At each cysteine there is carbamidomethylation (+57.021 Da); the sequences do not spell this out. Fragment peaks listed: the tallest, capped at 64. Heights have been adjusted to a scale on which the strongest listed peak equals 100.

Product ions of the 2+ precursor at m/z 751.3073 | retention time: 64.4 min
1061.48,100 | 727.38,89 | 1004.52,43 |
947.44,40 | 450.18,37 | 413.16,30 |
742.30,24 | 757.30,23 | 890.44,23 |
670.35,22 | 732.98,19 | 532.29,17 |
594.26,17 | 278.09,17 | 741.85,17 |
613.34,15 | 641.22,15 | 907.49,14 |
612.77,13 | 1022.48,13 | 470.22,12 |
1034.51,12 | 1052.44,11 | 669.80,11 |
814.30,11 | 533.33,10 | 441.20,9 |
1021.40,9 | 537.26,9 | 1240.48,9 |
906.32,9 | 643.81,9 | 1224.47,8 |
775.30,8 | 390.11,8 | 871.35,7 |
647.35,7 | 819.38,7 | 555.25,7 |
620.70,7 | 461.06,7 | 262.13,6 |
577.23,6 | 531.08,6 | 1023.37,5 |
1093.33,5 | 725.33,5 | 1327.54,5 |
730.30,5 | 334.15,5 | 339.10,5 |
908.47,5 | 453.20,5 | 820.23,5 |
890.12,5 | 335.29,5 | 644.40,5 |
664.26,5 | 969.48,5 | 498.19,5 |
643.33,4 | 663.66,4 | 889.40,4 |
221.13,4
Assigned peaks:
b2	221.13
y2	262.13
b3	278.09
a4	413.16
b4	441.20
y4	450.18
a5	470.22
b5	498.19
b6-H2O	537.26
b6	555.25
b7-H2O	594.26
y12^2	612.77
y5	613.34
y13^2	641.22
y14^2	669.80
y6	670.35
y7	727.38
p-H2O^2	742.30
b8-H2O	757.30
b8	775.30
b9-H2O	814.30
b10-H2O	871.35
b10	889.40
y8	890.44
y9	947.44
y10	1004.52
b11-H2O	1034.51
b11	1052.44
y11	1061.48
y12	1224.47
b13	1240.48
b14	1327.54
Possible peptides:
- YGGYGGGYGGYGMSR: 0.99
PTMs: none
Chemical formula: C66H88N18O21S
Calculated monoisotopic mass: 1500.6092 Da
Bonds covered: 13 of 14
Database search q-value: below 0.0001
From protein: Uncharacterized protein (AB1Y20_014688, A0AB34IBK7)
Residues: 279-293
Species: Prymnesium parvum

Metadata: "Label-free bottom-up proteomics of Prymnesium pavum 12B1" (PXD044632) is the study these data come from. The specimen is from Prymnesium parvum. Recorded for this sample: strain: 12B1; material: lyophilized cell pellet; extract: tryptic peptides (urea/SDS lysate). Proteolysis: trypsin. The instrument was Orbitrap Fusion, and the fragmentation method was CID. Fragment tolerance: 0.5 m/z.